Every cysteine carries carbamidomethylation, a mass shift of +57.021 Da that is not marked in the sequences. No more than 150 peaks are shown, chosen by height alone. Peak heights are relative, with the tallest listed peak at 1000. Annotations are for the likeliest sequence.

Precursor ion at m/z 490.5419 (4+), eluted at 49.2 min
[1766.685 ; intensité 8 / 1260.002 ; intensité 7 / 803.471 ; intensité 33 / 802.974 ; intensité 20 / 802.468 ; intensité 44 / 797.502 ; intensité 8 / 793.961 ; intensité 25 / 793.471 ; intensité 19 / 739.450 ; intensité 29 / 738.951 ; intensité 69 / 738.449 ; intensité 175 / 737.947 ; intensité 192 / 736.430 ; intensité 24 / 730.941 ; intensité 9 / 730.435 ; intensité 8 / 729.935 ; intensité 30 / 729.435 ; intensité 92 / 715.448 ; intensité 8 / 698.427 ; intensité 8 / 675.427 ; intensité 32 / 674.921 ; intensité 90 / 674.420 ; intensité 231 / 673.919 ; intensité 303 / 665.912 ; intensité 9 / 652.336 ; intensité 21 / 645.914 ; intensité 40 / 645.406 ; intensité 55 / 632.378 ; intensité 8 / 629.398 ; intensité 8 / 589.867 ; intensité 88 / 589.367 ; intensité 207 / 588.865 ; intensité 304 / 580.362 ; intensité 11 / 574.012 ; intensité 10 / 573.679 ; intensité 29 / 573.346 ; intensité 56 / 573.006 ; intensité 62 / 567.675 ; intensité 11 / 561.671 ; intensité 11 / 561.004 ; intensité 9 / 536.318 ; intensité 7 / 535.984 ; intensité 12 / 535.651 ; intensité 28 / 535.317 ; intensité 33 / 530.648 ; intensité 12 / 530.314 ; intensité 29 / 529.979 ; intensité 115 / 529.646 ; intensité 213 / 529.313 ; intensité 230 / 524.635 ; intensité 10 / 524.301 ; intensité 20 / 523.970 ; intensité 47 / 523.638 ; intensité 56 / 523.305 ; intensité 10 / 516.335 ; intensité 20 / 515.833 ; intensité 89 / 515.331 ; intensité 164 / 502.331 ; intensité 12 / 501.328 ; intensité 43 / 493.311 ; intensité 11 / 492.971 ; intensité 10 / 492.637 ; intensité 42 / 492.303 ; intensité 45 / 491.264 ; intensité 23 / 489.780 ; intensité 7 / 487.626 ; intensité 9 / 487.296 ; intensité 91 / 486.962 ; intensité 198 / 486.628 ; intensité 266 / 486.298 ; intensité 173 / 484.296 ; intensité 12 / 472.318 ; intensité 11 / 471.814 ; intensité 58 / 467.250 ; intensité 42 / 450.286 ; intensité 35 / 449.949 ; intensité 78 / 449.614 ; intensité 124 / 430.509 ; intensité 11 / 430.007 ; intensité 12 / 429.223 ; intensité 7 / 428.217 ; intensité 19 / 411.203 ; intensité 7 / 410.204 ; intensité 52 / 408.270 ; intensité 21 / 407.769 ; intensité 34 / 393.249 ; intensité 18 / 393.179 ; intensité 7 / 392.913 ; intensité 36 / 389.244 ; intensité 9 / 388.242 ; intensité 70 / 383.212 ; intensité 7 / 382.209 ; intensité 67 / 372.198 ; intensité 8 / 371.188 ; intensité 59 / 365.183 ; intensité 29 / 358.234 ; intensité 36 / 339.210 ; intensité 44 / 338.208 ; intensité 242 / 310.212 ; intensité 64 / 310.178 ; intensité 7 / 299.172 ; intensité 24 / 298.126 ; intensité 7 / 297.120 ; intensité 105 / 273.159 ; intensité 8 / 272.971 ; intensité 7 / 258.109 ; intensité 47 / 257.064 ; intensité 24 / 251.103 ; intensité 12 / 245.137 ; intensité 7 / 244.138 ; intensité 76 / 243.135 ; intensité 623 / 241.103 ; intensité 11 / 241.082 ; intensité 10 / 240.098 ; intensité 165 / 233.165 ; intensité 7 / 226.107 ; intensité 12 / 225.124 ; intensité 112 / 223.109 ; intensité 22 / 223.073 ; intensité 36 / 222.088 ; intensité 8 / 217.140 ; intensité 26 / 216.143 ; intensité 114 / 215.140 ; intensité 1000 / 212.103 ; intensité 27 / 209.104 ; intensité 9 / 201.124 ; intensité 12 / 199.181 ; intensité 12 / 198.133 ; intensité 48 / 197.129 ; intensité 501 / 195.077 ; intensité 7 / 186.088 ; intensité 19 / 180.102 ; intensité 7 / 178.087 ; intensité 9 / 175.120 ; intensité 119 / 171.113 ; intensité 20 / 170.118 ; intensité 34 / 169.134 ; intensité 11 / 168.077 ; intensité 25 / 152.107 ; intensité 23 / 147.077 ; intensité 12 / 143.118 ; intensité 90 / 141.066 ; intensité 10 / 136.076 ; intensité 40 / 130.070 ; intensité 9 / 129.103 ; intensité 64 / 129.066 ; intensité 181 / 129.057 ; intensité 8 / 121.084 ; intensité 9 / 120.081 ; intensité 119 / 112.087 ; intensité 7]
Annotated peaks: y1 +R 175.120, y3 +GR 388.242, y4 +I 501.328, y6++ +TL 358.234, y7++ +V 407.769, y8++ +K 471.814, y9++ +S 515.331, y10++ +F 588.865, y10+++ 392.913, y11++ +L 645.406, y12++ +G 673.919, y12+++ 449.614, y13++ +Q 737.947, y13+++ 492.303, y14++ +E 802.468, y14+++ 535.317, y15+++ +L 573.006, y15++++ 430.007, b2 +EI 243.135, y4-NH3 484.296, y6-NH3 698.427, y7-NH3 797.502, y13-NH3++ 729.435, y14-H2O++ 793.471, y14-NH3++ 793.961, b2-H2O 225.124, b3-H2O 338.208, b4-H2O 467.250, b6-H2O 652.336, a2 215.140, internal-GL-CO 143.118, internal-GL 171.113, internal-QG 186.088, internal-VT 201.124, internal-EQ-H2O 240.098, internal-EQ 258.109, internal-QGL 299.172, internal-LEQG 428.217, imm(R-NH3) 112.087, imm(F) 120.081, imm(F) iso1 121.084, a2 iso1 216.143, internal-EQ-H2O iso1 241.103, b2 iso1 244.138, b3-H2O iso1 339.210, y3 iso1 389.244, y10+++ iso1 393.249, y7++ iso1 408.270, internal-LEQG iso1 429.223, y12+++ iso1 449.949, y12+++ iso2 450.286, y8++ iso1 472.318, y13+++ iso1 492.637, y13+++ iso2 492.971, y13+++ iso3 493.311, y4 iso1 502.331, y9++ iso1 515.833, y9++ iso2 516.335, y14+++ iso1 535.651, y14+++ iso2 535.984, y14+++ iso3 536.318, y15+++ iso1 573.346, y15+++ iso2 573.679, y15+++ iso3 574.012, y10++ iso1 589.367, y10++ iso2 589.867, y12++ iso1 674.420, y12++ iso2 674.921, y12++ iso3 675.427, y13-NH3++ iso1 729.935, y13-NH3++ iso2 730.435, y13-NH3++ iso3 730.941, y13++ iso1 738.449, y13++ iso2 738.951, y13++ iso3 739.450, y14++ iso1 802.974, y14++ iso2 803.471
Peptide: EILEQGLFSKVTLIGRR
Reliability: 99%
Modified residues: none | Bonds covered: 13 of 16 | Species: Homo sapiens | Precursor neutral mass: 1958.138 Da

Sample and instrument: Taxonomy: Homo sapiens. The sample was digested using trypsin. Fragmentation type: HCD.